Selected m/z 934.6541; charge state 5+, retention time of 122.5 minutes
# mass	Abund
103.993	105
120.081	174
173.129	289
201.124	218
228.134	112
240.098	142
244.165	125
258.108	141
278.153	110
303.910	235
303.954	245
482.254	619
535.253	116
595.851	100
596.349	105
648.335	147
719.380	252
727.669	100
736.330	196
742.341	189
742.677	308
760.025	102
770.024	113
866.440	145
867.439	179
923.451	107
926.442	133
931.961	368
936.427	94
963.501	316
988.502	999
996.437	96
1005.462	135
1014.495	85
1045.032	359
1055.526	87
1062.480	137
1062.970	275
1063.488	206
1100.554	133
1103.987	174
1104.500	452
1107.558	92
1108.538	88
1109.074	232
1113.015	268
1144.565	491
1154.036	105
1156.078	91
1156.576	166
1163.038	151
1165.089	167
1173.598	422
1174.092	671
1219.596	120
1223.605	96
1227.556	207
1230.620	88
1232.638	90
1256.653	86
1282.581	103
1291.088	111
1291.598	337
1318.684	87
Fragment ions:
- imm. F, 120.081
- a2, 173.129
- b2, 201.124
- internal-IN, 228.134
- internal-EQ-H2O, 240.098
- internal-EQ, 258.108
- y2, 278.153
- y8(2+), 482.254
- y4, 535.253
- y5, 648.335
- y6, 719.380
- b19(3+), 742.341
- b19(3+) M+1, 742.677
- y7, 866.440
- y15(2+), 867.439
- y16-NH3(2+), 923.451
- y16(2+), 931.961
- y8, 963.501
- y17(2+), 988.502
- b17(2+), 1005.462
- y18(2+), 1045.032
- b18(2+), 1062.480
- y19-NH3(2+), 1100.554
- b19-H2O(2+), 1103.987
- b19-NH3(2+), 1104.500
- y10, 1107.558
- y19(2+), 1109.074
- b19(2+), 1113.015
- b20-NH3(2+), 1154.036
- y20-NH3(2+), 1165.089
- y20(2+), 1173.598
- y20(2+) M+1, 1174.092
- b22-NH3(2+), 1282.581
- b22(2+), 1291.088
Possible sequences: {"SIIFEEHMDKINSC[Carbamidomethyl]FSANTVEQIIENLRQDGSPFAIEQMK": "90%"}
Modifications: carbamidomethylation on C14
Formula: C202H318N54O67S3
Matched intensity: 65%
Bond coverage: 17 of 39
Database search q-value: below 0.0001
Protein match: 3-hydroxyisobutyryl-CoA hydrolase, mitochondrial (Hibch, Q8QZS1)
Protein's organism: Mus musculus
Residues whose order the peaks leave open: S1-I2, I3-A17, N26-D30, G31-S32, E37-Q38, M39-K40

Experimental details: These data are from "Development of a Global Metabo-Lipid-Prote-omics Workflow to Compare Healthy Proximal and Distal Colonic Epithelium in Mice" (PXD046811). The material is from Mus musculus. Conditions of this sample: genotype: wild type; health: healthy. The protein sample was treated with trypsin for digestion. Which instrument and fragmentation? Q Exactive HF-X and HCD.